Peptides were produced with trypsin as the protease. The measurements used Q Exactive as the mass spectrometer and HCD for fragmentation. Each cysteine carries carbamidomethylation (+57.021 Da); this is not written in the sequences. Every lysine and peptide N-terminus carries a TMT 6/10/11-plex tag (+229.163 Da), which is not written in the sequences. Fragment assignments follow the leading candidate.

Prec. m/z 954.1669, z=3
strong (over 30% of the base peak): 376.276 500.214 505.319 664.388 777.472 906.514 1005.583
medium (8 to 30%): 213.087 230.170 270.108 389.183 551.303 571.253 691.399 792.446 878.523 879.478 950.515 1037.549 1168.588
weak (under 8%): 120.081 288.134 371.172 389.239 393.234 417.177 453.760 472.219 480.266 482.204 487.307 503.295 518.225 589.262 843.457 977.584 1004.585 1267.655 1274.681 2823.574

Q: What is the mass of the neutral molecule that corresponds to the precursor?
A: With 1.00728 as the proton mass, (m/z − 1.00728) × 3 = 2859.479 Da.

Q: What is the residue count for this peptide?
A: 22 residues.

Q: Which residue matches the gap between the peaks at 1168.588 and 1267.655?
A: The separation is 99.067, consistent with valine (V) at residue mass 99.068.

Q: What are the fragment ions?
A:
y1: 376.28
y2: 505.32
y3: 691.40
y4: 792.45
y5: 879.48
y6: 950.52
y7: 1037.55
y8: 1168.59
y9: 1267.66
b1: 393.23
b2: 480.27
b3: 551.30
b4: 664.39
b5: 777.47
b6: 906.51
b7: 1005.58
b10: 1274.68
y2-H2O: 487.31
a6: 878.52
a7: 977.58
int. PD: 213.09
int. PDG: 270.11
int. TW: 288.13
int. AVMS: 389.18
int. TWE: 417.18
int. PDGFT: 518.23
int. PDGFTA: 589.26
F immonium: 120.08
whole tag: 230.17

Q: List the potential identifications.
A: YSALIEVPDGFTAVMSASTWEK
Confidence in the match: confident

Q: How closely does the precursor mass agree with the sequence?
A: The computed m/z is 954.1663; the error is therefore +0.6 ppm.

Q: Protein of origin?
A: Aminopeptidase B (RNPEP, Q9H4A4), residues 191 to 212.

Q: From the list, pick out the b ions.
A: b1, b2, b3, b4, b5, b6, b7 and b10.